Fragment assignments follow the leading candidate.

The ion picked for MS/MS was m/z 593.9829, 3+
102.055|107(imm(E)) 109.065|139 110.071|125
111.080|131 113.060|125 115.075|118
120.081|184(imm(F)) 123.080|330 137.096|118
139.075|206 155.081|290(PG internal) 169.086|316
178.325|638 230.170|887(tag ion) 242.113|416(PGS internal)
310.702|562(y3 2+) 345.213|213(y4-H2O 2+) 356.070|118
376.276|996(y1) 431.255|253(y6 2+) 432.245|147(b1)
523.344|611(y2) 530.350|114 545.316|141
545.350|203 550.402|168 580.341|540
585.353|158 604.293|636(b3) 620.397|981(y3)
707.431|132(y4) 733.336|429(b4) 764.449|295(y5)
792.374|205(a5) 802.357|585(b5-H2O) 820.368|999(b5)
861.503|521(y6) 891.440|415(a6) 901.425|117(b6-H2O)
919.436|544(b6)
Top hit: (+229.16)-W(+15.99)GDESVPGSPFK(+229.16)
Probability: 90%
Modifications: a TMT 6/10/11-plex tag on the N-terminus, oxidation on W1 and a TMT 6/10/11-plex tag on K12
Formula: C76[13C]8H124N16[15N]2O24
Mass error: +1.3 ppm
Matched intensity: 74%
Backbone bonds with an ion: 10 of 11
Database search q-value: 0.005

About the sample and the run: organism=Mus musculus. The sample: strain: C57BL/6J; material: quadriceps muscle; extract: TiO2 phosphopeptide enrichment (acetyl-lysine flow-through); sex: male; mixed groups: young, aged, aged + Corylin, pooled reference. Proteins were cut into peptides with trypsin. Mass spectrometer used: Orbitrap Fusion Lumos.